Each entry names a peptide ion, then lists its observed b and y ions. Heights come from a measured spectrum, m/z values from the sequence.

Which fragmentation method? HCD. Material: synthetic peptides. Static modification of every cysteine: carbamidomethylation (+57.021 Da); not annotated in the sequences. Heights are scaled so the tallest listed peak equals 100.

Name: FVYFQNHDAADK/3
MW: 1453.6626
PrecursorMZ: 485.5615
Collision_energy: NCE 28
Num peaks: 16
147.113 11 y1
247.144 22 b2
262.140 10 y2
333.177 5 y3
385.675 2 y7^2
404.214 10 y4
410.207 2 b3
449.704 10 y8^2
519.241 8 y5
523.239 45 y9^2
604.770 100 y10^2
654.304 12 y11^2
656.300 8 y6
770.343 15 y7
898.401 12 y8
1045.470 6 y9

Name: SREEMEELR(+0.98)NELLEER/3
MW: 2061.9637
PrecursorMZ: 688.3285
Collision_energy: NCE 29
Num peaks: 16
175.119 12 y1
304.162 27 y2
433.204 38 y3
446.179 15 b7^2
502.226 10 b4
546.288 64 y4
633.266 18 b5
659.372 59 y5
702.807 4 b11^2
762.309 29 b6
788.415 26 y6
891.351 100 b7
902.458 91 y7
1004.435 49 b8
1059.543 10 y8
1161.521 4 b9

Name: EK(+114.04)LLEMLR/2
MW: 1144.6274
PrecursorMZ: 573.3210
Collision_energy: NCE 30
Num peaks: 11
175.119 16 y1
288.203 12 y2
372.188 12 b2
419.243 31 y3
485.272 8 b3
508.800 7 y7^2
548.286 56 y4
598.356 2 b4
661.370 70 y5
727.398 1 b5
774.454 100 y6

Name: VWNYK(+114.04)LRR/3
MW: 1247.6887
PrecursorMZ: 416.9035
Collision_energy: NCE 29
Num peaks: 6
175.119 8 y1
286.155 3 b2
343.725 1 y4^2
425.256 11 y5^2
482.278 82 y6^2
575.317 100 y7^2

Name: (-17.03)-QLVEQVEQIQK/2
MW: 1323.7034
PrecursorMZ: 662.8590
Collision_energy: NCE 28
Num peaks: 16
147.113 55 y1
225.123 13 b2
275.171 27 y2
324.192 57 b3
372.716 7 y6^2
388.255 23 y3
436.745 8 y7^2
453.234 32 b4
501.267 10 y8^2
516.314 32 y4
581.293 35 b5
645.357 100 y5
680.361 34 b6
744.425 86 y6
872.484 41 y7
1001.526 37 y8

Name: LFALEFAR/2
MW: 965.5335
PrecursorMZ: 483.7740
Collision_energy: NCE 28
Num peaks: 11
175.119 3 y1
246.156 2 y2
261.160 39 b2
318.179 1 y5^2
332.197 18 b3
393.224 9 y3
427.232 4 y7^2
522.267 22 y4
635.351 27 y5
706.388 100 y6
853.457 16 y7

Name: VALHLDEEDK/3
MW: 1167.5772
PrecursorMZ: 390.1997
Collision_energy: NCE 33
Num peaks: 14
147.113 58 y1
171.113 12 b2
262.140 59 y2
325.187 2 b6^2
391.182 10 y3
421.256 2 b4
443.201 100 y7^2
499.743 11 y8^2
520.225 22 y4
535.262 11 y9^2
635.252 40 y5
649.367 2 b6
748.336 64 y6
885.395 22 y7

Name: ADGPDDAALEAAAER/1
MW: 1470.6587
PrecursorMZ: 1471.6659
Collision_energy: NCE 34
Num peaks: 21
175.119 24 y1
304.162 3 y2
375.199 4 y3
446.236 5 y4
456.173 4 b5
517.273 31 y5
571.199 3 b6
642.237 5 b7
646.315 4 y6
713.274 6 b8
759.400 4 y7
826.358 3 b9
830.437 4 y8
901.474 74 y9
955.400 3 b10
1016.501 36 y10
1026.438 3 b11
1097.475 1 b12
1131.528 2 y11
1228.580 3 y12
1285.602 100 y13

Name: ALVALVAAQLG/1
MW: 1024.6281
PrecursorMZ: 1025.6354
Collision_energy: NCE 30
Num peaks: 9
185.128 11 b2
284.197 53 b3
355.234 100 b4
468.318 97 b5
567.386 54 b6
638.424 42 b7
709.461 36 b8
837.519 8 b9
950.603 7 b10

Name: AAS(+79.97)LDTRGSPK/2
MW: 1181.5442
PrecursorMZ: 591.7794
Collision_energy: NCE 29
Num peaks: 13
143.081 16 b2
147.113 15 y1
244.166 100 y2
310.080 17 b3
323.188 9 y6^2
380.701 8 y7^2
388.219 11 y4
437.243 34 y8^2
520.742 20 y9^2
645.368 63 y6
760.395 77 y7
873.479 47 y8
939.393 21 b9

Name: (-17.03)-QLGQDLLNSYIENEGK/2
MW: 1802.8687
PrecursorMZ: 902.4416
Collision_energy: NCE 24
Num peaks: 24
147.113 2 y1
204.134 15 y2
225.123 1 b2
282.145 1 b3
333.177 9 y3
410.203 14 b4
447.220 18 y4
525.230 100 b5
576.262 32 y5
638.314 72 b6
689.346 22 y6
751.398 27 b7
761.873 2 y13^2
790.384 5 y14^2
852.410 18 y7
865.441 6 b8
939.442 33 y8
952.473 15 b9
1053.485 79 y9
1166.569 54 y10
1228.621 3 b11
1279.653 13 y11
1394.680 13 y12
1600.749 4 b14